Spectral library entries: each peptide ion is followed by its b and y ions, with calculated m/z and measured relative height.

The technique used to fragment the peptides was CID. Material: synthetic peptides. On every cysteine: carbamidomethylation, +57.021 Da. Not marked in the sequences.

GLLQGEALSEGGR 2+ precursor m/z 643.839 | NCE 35
[875.422, 999] <y9>
[505.237, 915] <y5>
[558.786, 747] <y11++>
[782.441, 539] <b8>
[689.358, 491] <y7>
[618.321, 441] <y6>
[1003.480, 314] <y10>
[418.204, 269] <y4>
[869.473, 195] <b9>
[818.400, 181] <y8>
[669.357, 174] <b7>
[289.162, 169] <y3>
[598.320, 151] <b6>
[998.515, 136] <b10>
[284.197, 116] <b3>
[412.255, 102] <b4>
[469.277, 72] <b5>
[1055.537, 51] <b11>
[615.328, 35] <y12++>
[1116.564, 31] <y11>
[1112.558, 28] <b12>
[232.140, 26] <y2>
[438.215, 3] <y9++>
[345.182, 2] <y7++>
[309.664, 1] <y6++>

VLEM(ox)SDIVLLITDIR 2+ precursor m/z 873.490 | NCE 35
[617.362, 999] <y5>
[843.530, 829] <y7>
[730.446, 740] <y6>
[942.598, 659] <y8>
[1129.617, 643] <b10>
[504.278, 641] <y4>
[1242.701, 501] <b11>
[1016.533, 499] <b9>
[804.381, 376] <b7>
[903.449, 360] <b8>
[288.203, 344] <y2>
[767.413, 220] <y13++>
[1257.741, 205] <y11>
[1055.682, 176] <y9>
[691.297, 154] <b6>
[403.230, 130] <y3>
[1170.709, 128] <y10>
[1343.749, 100] <b12>
[1404.777, 85] <y12>
[1458.776, 54] <b13>
[489.238, 50] <b4>
[823.955, 45] <y14++>
[1571.860, 45] <b14>
[1533.819, 44] <y13>
[702.892, 35] <y12++>
[576.270, 31] <b5>
[342.202, 19] <b3>
[528.345, 16] <y9++>
[629.374, 8] <y11++>
[422.269, 3] <y7++>

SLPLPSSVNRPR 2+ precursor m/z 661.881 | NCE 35
[561.823, 999] <y10++>
[456.754, 339] <y8++>
[895.488, 312] <b9>
[912.501, 265] <y8>
[1051.589, 62] <b10>
[272.172, 56] <y2>
[298.176, 49] <b3>
[1122.638, 46] <y10>
[618.365, 44] <y11++>
[641.384, 29] <y5>
[513.296, 25] <y9++>
[815.448, 24] <y7>
[542.316, 23] <y4>
[728.416, 20] <y6>
[1025.585, 17] <y9>
[1148.642, 14] <b11>
[411.260, 13] <b4>
[428.273, 12] <y3>
[201.123, 10] <b2>
[364.712, 10] <y6++>
[526.298, 10] <b10++>
[595.345, 7] <b6>
[508.313, 6] <b5>
[408.228, 4] <y7++>
[781.445, 3] <b8>
[682.377, 2] <b7>
[1235.722, 1] <y11>

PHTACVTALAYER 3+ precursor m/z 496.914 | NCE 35
[476.239, 999] <b9++>
[467.225, 874] <y3>
[538.262, 728] <y4>
[511.758, 612] <b10++>
[419.697, 379] <b8++>
[651.346, 314] <y5>
[384.179, 183] <b7++>
[838.388, 180] <b8>
[722.383, 144] <y6>
[326.177, 129] <y5++>
[593.290, 113] <b11++>
[412.219, 88] <y7++>
[304.162, 82] <y2>
[361.695, 76] <y6++>
[657.811, 71] <b12++>
[666.303, 67] <b6>
[823.431, 51] <y7>
[767.350, 50] <b7>
[333.655, 43] <b6++>
[567.234, 35] <b5>
[175.119, 24] <y1>
[269.635, 20] <y4++>
[461.753, 18] <y8++>
[951.472, 15] <b9>
[235.119, 13] <b2>
[284.121, 9] <b5++>
[407.204, 7] <b4>
[541.769, 3] <y9++>
[234.116, 2] <y3++>
[696.340, 1] <y12++>

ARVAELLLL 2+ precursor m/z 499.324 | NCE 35
[433.777, 999] <b8++>
[753.462, 302] <b7>
[866.546, 136] <b8>
[245.186, 120] <y2>
[377.235, 103] <b7++>
[640.378, 53] <b6>
[527.294, 26] <b5>
[358.270, 25] <y3>
[398.251, 19] <b4>
[471.354, 19] <y4>
[600.397, 6] <y5>
[770.502, 4] <y7>
[228.146, 4] <b2>
[327.214, 2] <b3>
[671.434, 1] <y6>
[463.805, 1] <y8++>

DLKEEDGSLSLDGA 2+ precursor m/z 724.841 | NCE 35
[987.463, 999] <b9>
[1074.495, 578] <b10>
[651.807, 558] <b12++>
[462.219, 546] <y5>
[1187.579, 489] <b11>
[615.298, 427] <b5>
[874.379, 371] <b8>
[575.304, 346] <y6>
[834.384, 308] <y9>
[680.317, 291] <b13++>
[1092.469, 272] <y11>
[610.786, 195] <y12++>
[262.103, 172] <y3>
[357.213, 152] <b3>
[1220.564, 145] <y12>
[662.336, 129] <y7>
[375.187, 127] <y4>
[1302.606, 127] <b12>
[486.256, 110] <b4>
[787.347, 101] <b7>
[667.328, 97] <y13++>
[730.325, 92] <b6>
[963.427, 78] <y10>
[537.751, 76] <b10++>
[594.293, 60] <b11++>
[229.118, 41] <b2>
[494.235, 12] <b9++>
[1359.627, 3] <b13>
[394.177, 1] <b7++>
[1333.648, 1] <y13>

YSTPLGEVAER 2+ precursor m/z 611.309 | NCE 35
[870.468, 999] <y8>
[486.261, 633] <y9++>
[435.738, 436] <y8++>
[660.331, 240] <y6>
[971.516, 183] <y9>
[474.267, 111] <y4>
[375.199, 75] <y3>
[251.103, 57] <b2>
[773.415, 54] <y7>
[562.287, 52] <b5>
[352.150, 45] <b3>
[304.162, 30] <y2>
[847.420, 29] <b8>
[748.351, 26] <b7>
[1047.499, 26] <b10>
[1058.548, 23] <y10>
[918.457, 18] <b9>
[387.211, 11] <y7++>
[175.119, 10] <y1>
[529.777, 8] <y10++>
[449.203, 3] <b4>
[619.309, 1] <b6>
[302.158, 1] <y5++>

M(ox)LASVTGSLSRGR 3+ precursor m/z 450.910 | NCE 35
[545.802, 999] <y11++>
[510.283, 450] <y10++>
[261.127, 206] <b2>
[417.233, 192] <y8++>
[602.344, 104] <y12++>
[332.164, 90] <b3>
[466.767, 70] <y9++>
[366.709, 43] <y7++>
[619.312, 25] <b6>
[419.196, 25] <b4>
[338.198, 18] <y6++>
[175.119, 17] <y1>
[675.390, 7] <y6>
[588.358, 6] <y5>
[388.242, 6] <y3>
[475.274, 6] <y4>
[560.295, 5] <b11++>
[518.264, 4] <b5>
[294.682, 4] <y5++>
[232.140, 3] <y2>
[238.140, 2] <y4++>
[676.333, 2] <b7>
[963.482, 2] <b10>
[732.411, 2] <y7>
[763.365, 1] <b8>

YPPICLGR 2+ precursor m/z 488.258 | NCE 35
[715.392, 999] <y6>
[406.726, 585] <y7++>
[358.176, 265] <b3>
[358.200, 265] <y6++>
[261.123, 188] <b2>
[505.255, 66] <y4>
[471.260, 23] <b4>
[618.339, 22] <y5>
[631.291, 22] <b5>
[345.224, 12] <y3>
[812.445, 11] <y7>
[175.119, 8] <y1>
[744.375, 7] <b6>
[232.140, 6] <y2>
[801.396, 6] <b7>
[309.673, 1] <y5++>
[253.131, 1] <y4++>

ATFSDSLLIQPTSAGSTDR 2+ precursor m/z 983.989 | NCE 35
[891.417, 999] <y9>
[1019.475, 792] <y10>
[948.471, 360] <y18++>
[948.504, 360] <b9>
[1132.559, 325] <y11>
[1076.562, 207] <b10>
[835.420, 175] <b8>
[1245.643, 165] <y12>
[535.247, 62] <y5>
[693.316, 59] <y7>
[722.336, 51] <b7>
[606.284, 31] <y6>
[1445.759, 26] <y14>
[723.383, 26] <y14++>
[1358.727, 21] <y13>
[522.219, 20] <b5>
[1274.663, 19] <b12>
[794.364, 17] <y8>
[1432.732, 16] <b14>
[478.226, 16] <y4>
[609.251, 12] <b6>
[1361.695, 10] <b13>
[391.194, 10] <y3>
[1173.615, 8] <b11>
[897.947, 7] <y17++>
[824.413, 7] <y16++>
[1489.753, 6] <b15>
[1560.786, 5] <y15>
[1576.785, 5] <b16>
[1792.860, 5] <b18>
[320.160, 4] <b3>
[1794.887, 3] <y17>
[290.146, 3] <y2>
[1677.833, 3] <b17>
[407.193, 2] <b4>
[623.325, 2] <y12++>
[1647.818, 1] <y16>
[510.241, 1] <y10++>

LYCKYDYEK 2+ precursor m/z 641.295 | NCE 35
[503.221, 999] <y7++>
[503.721, 999] <b7++>
[1005.435, 858] <y7>
[584.753, 742] <y8++>
[717.309, 578] <y5>
[845.404, 487] <y6>
[1006.434, 450] <b7>
[439.219, 431] <y3>
[843.371, 414] <b6>
[1135.476, 181] <b8>
[437.185, 173] <b3>
[554.246, 156] <y4>
[277.155, 120] <b2>
[728.344, 75] <b5>
[1168.498, 54] <y8>
[565.280, 39] <b4>
[276.155, 35] <y2>
[568.242, 23] <b8++>
[423.206, 8] <y6++>
[422.189, 2] <b6++>
[359.158, 1] <y5++>

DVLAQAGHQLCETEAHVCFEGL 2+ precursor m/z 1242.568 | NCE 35
[1148.510, 999] <b20++>
[1623.743, 489] <b15>
[1185.054, 447] <y21++>
[930.439, 405] <b17++>
[1010.454, 389] <b18++>
[880.905, 367] <b16++>
[1177.020, 302] <b21++>
[861.392, 287] <y7>
[1552.706, 283] <b14>
[1078.978, 255] <y19++>
[1859.870, 254] <b17>
[1033.542, 252] <b10>
[932.429, 247] <y8>
[1760.802, 240] <b16>
[1135.520, 236] <y20++>
[920.458, 232] <b9>
[1322.616, 203] <b12>
[1451.593, 196] <y12>
[1162.520, 195] <y10>
[1886.816, 187] <y16>
[1564.677, 180] <y13>
[1083.988, 169] <b19++>
[1061.472, 146] <y9>
[1193.573, 136] <b11>
[792.400, 127] <b8>
[625.265, 120] <y5>
[1957.853, 102] <y17>
[979.430, 100] <y17++>
[1423.663, 91] <b13>
[1692.736, 86] <y14>
[1829.795, 83] <y15>
[1291.562, 79] <y11>
[1043.459, 63] <y18++>
[724.333, 61] <y6>
[915.401, 46] <y15++>
[943.912, 37] <y16++>
[598.320, 36] <b6>
[655.341, 33] <b7>
[846.871, 31] <y14++>
[527.282, 21] <b5>
[399.224, 18] <b4>
[712.335, 17] <b13++>
[812.375, 16] <b15++>
[465.234, 15] <y4>
[597.290, 14] <b11++>
[776.857, 12] <b14++>
[726.300, 9] <y12++>
[646.285, 3] <y11++>